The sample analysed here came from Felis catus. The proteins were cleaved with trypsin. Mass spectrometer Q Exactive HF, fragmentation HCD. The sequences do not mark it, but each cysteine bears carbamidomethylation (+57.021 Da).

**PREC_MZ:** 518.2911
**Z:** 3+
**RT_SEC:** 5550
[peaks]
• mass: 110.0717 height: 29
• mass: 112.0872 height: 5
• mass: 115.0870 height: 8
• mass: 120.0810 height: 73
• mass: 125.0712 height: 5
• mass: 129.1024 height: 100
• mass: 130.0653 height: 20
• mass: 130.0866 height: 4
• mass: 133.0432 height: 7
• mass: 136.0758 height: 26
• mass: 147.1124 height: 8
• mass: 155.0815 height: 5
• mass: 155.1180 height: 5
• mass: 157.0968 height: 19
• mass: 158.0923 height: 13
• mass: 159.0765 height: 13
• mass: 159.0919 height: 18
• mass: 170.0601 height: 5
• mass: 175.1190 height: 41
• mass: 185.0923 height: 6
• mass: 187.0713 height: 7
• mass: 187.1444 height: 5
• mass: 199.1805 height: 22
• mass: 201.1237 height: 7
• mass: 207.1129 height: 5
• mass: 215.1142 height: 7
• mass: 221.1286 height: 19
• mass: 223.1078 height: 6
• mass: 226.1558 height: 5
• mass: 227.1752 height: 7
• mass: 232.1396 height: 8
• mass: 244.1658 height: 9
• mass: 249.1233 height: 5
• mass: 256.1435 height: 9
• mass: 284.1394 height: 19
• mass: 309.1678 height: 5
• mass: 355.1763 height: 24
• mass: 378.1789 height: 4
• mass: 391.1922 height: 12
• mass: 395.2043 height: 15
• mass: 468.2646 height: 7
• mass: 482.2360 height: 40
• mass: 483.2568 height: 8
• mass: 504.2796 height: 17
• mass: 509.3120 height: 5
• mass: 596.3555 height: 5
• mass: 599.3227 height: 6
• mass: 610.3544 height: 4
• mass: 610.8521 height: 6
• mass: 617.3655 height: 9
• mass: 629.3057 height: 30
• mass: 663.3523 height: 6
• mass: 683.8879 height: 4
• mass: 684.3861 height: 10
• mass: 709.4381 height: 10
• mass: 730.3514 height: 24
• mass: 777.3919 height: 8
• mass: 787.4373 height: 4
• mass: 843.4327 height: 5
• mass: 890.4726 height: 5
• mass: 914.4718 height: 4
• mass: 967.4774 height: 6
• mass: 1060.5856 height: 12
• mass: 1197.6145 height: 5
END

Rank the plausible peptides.
GVAGAHGLLCLLTDR
Reliability: 90%

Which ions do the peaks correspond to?
imm H 110.0717, imm R-NH3 112.0872, a2 129.1024, imm C(cam) 133.0432, b2 157.0968, y1-NH3 158.0923, y1 175.1190, y3 391.1922, y4 504.2796, y10²⁺ 599.3227, y5 617.3655, b8 663.3523, y6 777.3919, y7 890.4726, y9 1060.5856

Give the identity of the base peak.
m/z 129.1024, ion a2, the first 2 residues (GV), charge 1+, minus CO.

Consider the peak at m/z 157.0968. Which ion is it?
m/z 157.0968 = b2; the first 2 residues (GV), charge 1+.